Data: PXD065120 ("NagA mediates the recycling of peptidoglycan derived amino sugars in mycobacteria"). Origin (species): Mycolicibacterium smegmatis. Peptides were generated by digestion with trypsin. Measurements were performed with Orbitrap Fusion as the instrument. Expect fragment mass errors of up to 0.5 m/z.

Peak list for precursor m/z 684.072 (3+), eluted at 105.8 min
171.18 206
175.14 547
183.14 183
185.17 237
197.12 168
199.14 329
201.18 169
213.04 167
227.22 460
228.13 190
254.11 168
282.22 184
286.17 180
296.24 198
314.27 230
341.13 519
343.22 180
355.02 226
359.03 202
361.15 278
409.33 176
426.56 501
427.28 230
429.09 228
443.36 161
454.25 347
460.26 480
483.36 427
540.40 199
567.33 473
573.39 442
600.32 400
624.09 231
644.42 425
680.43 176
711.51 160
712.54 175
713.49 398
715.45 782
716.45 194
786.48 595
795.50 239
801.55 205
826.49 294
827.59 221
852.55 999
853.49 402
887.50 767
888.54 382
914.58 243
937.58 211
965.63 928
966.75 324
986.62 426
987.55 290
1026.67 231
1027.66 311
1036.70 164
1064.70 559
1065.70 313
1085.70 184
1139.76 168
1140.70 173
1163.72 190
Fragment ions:
175.14 → y_1
361.15 → y_3
460.26 → y_4
573.39 → y_5
644.42 → y_6
715.45 → y_7
786.48 → y_8
887.50 → y_9
986.62 → y_10
1085.70 → y_11
600.32 → y_12^2+
454.25 → b_4
567.33 → b_5
680.43 → b_6
795.50 → b_7
852.55 → b_8
965.63 → b_9
483.36 → b_9^2+
1064.70 → b_10
1163.72 → b_11
343.22 → y_3-18
624.09 → b_12-18^2+
937.58 → a_9
716.45 → y_7 iso1
853.49 → b_8 iso1
888.54 → y_9 iso1
966.75 → b_9 iso1
987.55 → y_10 iso1
1065.70 → b_10 iso1
Call: RTPVLLDGLVVTAAALVADR - 0.99
Molecular formula: C91H160N26O27 | Theoretical neutral mass: 2049.1946 Da | Cleavages seen: 15 of 19 | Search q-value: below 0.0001 | Observed mass: 2049.194 Da | Residues the ladder does not order: R1-V4, A18-D19